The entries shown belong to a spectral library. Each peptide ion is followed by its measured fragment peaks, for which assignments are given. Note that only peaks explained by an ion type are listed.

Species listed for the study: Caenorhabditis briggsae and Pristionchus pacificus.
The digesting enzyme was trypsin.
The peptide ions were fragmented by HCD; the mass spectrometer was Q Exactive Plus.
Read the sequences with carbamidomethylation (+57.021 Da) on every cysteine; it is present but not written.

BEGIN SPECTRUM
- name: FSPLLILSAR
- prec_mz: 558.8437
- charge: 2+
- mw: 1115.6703
mz | relative abundance | label
:-: | :-: | :-:
86.097 | 188 | imm(L/I)
120.081 | 360 | imm(F)
157.098 | 15 | int(SP-28)
175.119 | 52 | y_1
183.149 | 539 | int(PL-28)
185.093 | 15 | int(SP)
199.181 | 31 | int(LL-28)
207.113 | 459 | a_2
211.144 | 615 | int(PL)
227.176 | 39 | int(LL)
235.108 | 193 | b_2
246.156 | 39 | y_2
298.178 | 53 | int(SPL)
314.151 | 71 | b_3-18
324.229 | 273 | int(PLL)
332.163 | 31 | b_3
333.188 | 149 | y_3
411.261 | 42 | int(SPLL)
417.252 | 41 | a_4
427.233 | 15 | b_4-18
437.312 | 69 | int(PLLI)
441.793 | 999 | y_8^2
445.247 | 45 | b_4
446.272 | 419 | y_4
485.311 | 40 | y_9^2
540.320 | 18 | b_5-18
549.840 | 24 | precursor-18^2
550.400 | 22 | int(PLLIL)
671.417 | 18 | b_6
672.441 | 831 | y_6
785.525 | 236 | y_7
882.578 | 533 | y_8
969.602 | 41 | y_9
END SPECTRUM
Posterior probability: 0.99

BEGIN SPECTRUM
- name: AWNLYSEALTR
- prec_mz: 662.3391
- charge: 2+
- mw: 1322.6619
mz | relative abundance | label
:-: | :-: | :-:
136.076 | 560 | imm(Y)
159.092 | 162 | imm(W)
175.119 | 128 | y_1
200.140 | 177 | int(NL-28)
223.108 | 43 | int(YS-28)
228.134 | 86 | int(NL)
230.129 | 437 | a_2
251.102 | 42 | int(YS)
258.124 | 741 | b_2
276.168 | 99 | y_2
301.129 | 102 | int(WN)
344.170 | 55 | a_3
372.167 | 651 | b_3
389.250 | 62 | y_3
391.198 | 40 | int(NLY)
414.212 | 39 | int(WNL)
457.255 | 76 | a_4
460.287 | 111 | y_4
485.252 | 152 | b_4
589.335 | 127 | y_5
648.313 | 34 | b_5
653.828 | 48 | precursor-17^2
676.363 | 665 | y_6
839.426 | 999 | y_7
952.511 | 344 | y_8
1049.528 | 90 | y_9-17
1066.554 | 743 | y_9
END SPECTRUM
Posterior probability: 0.99

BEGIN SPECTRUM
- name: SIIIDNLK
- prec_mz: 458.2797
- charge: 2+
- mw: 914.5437
mz | relative abundance | label
:-: | :-: | :-:
84.082 | 36 | imm(K-17)
86.097 | 529 | imm(L/I)
87.056 | 30 | imm(N)
129.103 | 54 | y_1-18
130.086 | 49 | y_1-17
147.113 | 99 | y_1
173.129 | 999 | a_2
199.181 | 108 | int(II-28)
201.124 | 291 | b_2
227.175 | 56 | int(II)
260.197 | 19 | y_2
314.208 | 24 | b_3
343.162 | 36 | int(IDN)
358.221 | 30 | y_6^2
374.241 | 34 | y_3
456.245 | 45 | int(IIDN)
472.241 | 15 | y_4-17
489.268 | 91 | y_4
602.352 | 198 | y_5
715.435 | 379 | y_6
END SPECTRUM
Posterior probability: 0.99

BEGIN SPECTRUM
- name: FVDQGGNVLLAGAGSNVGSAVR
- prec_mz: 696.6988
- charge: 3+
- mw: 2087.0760
mz | relative abundance | label
:-: | :-: | :-:
175.119 | 248 | y_1
219.149 | 321 | a_2
242.150 | 132 | int(LAG)
247.145 | 167 | b_2
489.279 | 840 | y_5
588.348 | 256 | y_6
702.390 | 240 | y_7
718.314 | 182 | b_7
789.423 | 312 | y_8
800.353 | 154 | b_8-17
817.385 | 605 | b_8
846.444 | 999 | y_9
913.444 | 217 | b_9-17
917.483 | 238 | y_10
930.468 | 532 | b_9
974.503 | 944 | y_11
1045.540 | 459 | y_12
1158.625 | 228 | y_13
END SPECTRUM
Posterior probability: 0.99

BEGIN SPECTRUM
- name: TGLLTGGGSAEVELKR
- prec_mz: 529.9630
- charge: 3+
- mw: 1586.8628
mz | relative abundance | label
:-: | :-: | :-:
131.081 | 100 | a_2
159.077 | 383 | b_2
175.119 | 257 | y_1
187.144 | 195 | int(LT-28)
199.181 | 161 | int(LL-28)
201.088 | 73 | int(AE)
215.139 | 310 | int(LT)
227.175 | 73 | int(LL)
243.134 | 412 | int(EL)
244.166 | 85 | a_3
272.161 | 619 | b_3
303.214 | 81 | y_2
416.298 | 96 | y_3
523.286 | 281 | y_10^2
542.789 | 72 | y_11-18^2
551.797 | 638 | y_11^2
593.313 | 132 | y_12-18^2
602.321 | 999 | y_12^2
644.409 | 206 | y_5
649.857 | 87 | y_13-18^2
650.350 | 59 | y_13-17^2
658.861 | 455 | y_13^2
773.453 | 210 | y_6
844.485 | 165 | y_7
1045.562 | 75 | y_10
1102.584 | 155 | y_11
END SPECTRUM
Posterior probability: 0.99